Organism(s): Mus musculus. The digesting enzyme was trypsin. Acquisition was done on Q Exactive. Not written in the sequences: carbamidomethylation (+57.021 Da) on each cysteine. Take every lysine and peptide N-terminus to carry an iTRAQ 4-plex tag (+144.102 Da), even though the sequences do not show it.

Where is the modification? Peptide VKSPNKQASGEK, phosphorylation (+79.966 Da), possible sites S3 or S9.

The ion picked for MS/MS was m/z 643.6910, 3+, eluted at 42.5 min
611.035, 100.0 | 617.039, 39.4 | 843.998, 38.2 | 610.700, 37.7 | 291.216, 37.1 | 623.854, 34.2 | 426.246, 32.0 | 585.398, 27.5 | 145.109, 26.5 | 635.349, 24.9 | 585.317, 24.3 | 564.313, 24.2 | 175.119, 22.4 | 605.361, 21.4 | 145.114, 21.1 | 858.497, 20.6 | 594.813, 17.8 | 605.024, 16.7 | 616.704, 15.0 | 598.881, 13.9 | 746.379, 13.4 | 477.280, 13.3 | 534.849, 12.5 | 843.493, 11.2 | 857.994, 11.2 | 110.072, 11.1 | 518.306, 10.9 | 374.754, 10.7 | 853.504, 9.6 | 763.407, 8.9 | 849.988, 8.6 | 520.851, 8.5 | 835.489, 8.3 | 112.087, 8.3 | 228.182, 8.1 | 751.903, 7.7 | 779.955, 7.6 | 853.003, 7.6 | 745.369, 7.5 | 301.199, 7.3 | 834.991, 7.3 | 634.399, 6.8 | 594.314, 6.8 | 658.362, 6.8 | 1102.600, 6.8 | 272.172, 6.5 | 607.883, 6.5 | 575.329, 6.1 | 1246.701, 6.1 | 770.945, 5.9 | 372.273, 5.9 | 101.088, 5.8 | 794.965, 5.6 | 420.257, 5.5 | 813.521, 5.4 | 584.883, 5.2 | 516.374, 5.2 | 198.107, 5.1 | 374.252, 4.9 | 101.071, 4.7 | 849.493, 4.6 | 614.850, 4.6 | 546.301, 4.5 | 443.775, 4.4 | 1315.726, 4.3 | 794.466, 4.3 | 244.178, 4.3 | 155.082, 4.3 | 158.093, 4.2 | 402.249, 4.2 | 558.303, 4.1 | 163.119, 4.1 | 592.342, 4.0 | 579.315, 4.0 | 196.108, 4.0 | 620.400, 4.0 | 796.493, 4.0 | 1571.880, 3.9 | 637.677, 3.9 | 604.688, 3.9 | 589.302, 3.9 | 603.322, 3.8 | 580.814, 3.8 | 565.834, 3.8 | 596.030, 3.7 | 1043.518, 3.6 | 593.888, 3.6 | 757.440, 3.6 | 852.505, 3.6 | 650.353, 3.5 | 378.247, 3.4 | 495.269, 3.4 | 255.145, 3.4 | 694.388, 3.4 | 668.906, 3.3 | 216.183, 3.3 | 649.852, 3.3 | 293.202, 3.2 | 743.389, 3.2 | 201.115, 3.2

S3 fits y4 at 564.313, y9 2+ at 623.854 and y5 at 635.349; the alternative, S9, fails to. The location is S3: VKS(ph)PNKQASGEK.

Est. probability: 99%
What each peak is: 611.035 is p-H3PO4 3+, 291.216 is y1, 623.854 is y9 2+, 585.398 is b3-H3PO4, 145.109 is tag ion, 635.349 is y5, 564.313 is y4, 598.881 is b7-H3PO4 2+, 746.379 is y6-NH3, 477.280 is y3, 534.849 is b6-H3PO4 2+, 518.306 is y7 2+, 763.407 is y6, 634.399 is b8-H3PO4 2+, 658.362 is y10-H3PO4 2+, 575.329 is y8 2+, 1246.701 is y9, 770.945 is b11-H3PO4 2+, 794.965 is y11-H3PO4 2+ 13C, 420.257 is y2, 516.374 is b2, 101.071 is imm(Q), 614.850 is y9-H2O 2+, 546.301 is y4-H2O, 1315.726 is y10-H3PO4, 794.466 is y11-H3PO4 2+, 244.178 is b1, 402.249 is y2-H2O, 796.493 is b5-H3PO4, 216.183 is a1, 293.202 is b3-H3PO4 2+